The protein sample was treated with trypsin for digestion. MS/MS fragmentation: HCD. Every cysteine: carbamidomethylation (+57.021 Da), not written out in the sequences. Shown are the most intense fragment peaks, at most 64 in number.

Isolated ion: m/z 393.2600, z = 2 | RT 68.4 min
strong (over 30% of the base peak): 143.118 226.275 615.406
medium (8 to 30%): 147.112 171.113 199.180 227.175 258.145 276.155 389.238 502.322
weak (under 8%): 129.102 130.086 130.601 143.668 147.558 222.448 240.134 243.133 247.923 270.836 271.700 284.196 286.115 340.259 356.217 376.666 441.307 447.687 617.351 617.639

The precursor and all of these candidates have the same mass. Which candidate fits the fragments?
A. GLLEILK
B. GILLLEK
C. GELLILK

Answer: B (GILLLEK). Ion types: b and y; matched: 5 for A, 7 for B and 1 for C.

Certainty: confident, 99%
Explained peaks: y1 +K (147.112), y2 +E (276.155), y3 +L (389.238), y4 +L (502.322), y5 +L (615.406), b2 +GI (171.113), b3 +L (284.196), y1-H2O (129.102), y1-NH3 (130.086), y2-H2O (258.145), a2 (143.118), int(IL-CO) (199.180), int(IL) (227.175), int(LE) (243.133), int(ILL) (340.259), int(LLE) (356.217)